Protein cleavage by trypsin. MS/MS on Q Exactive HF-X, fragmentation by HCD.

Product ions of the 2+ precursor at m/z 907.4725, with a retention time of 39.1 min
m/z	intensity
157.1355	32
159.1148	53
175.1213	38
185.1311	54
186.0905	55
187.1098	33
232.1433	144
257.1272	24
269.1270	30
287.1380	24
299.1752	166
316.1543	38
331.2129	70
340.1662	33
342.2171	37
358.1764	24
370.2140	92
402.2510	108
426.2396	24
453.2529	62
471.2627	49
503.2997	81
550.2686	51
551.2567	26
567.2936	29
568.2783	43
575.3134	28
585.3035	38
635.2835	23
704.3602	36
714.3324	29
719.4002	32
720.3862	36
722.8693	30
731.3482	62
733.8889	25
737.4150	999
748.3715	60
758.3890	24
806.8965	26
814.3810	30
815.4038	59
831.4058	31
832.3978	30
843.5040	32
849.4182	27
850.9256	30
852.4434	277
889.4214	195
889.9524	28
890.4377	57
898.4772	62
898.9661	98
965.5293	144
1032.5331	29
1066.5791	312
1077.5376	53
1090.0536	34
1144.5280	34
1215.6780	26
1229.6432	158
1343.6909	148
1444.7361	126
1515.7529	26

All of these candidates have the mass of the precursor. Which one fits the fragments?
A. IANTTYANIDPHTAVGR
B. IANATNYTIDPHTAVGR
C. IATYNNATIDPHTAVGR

Answer: B (IANATNYTIDPHTAVGR). Number of matched b and y ions: 16 for A, 23 for B and 15 for C.

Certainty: very high, 99%
Identified fragments: a_2 at 157.14 | y_1 at 175.12 | b_2 at 185.13 | internal AN at 186.09 | y_2 at 232.14 | internal ANA at 257.13 | internal NAT-H2O at 269.13 | internal NAT at 287.14 | b_3 at 299.18 | y_3 at 331.21 | a_4 at 342.22 | internal ANAT at 358.18 | b_4 at 370.21 | y_4 at 402.25 | b_5-H2O at 453.25 | b_5 at 471.26 | y_5 at 503.30 | b_6-H2O at 567.29 | b_6-NH3 at 568.28 | b_6 at 585.30 | y_7-H2O at 719.40 | y_7-NH3 at 720.39 | y_13^2 at 722.87 | b_7-NH3 at 731.35 | y_7 at 737.42 | b_7 at 748.37 | y_14^2 at 758.39 | y_15-NH3^2 at 806.90 | b_8-H2O at 831.41 | b_8-NH3 at 832.40 | b_8 at 849.42 | y_16^2 at 850.93 | y_8 at 852.44 | p-H2O^2 at 898.48 | p-NH3^2 at 898.97 | y_9 at 965.53 | y_10 at 1066.58 | b_10 at 1077.54 | y_11 at 1229.64 | y_12 at 1343.69 | y_13 at 1444.74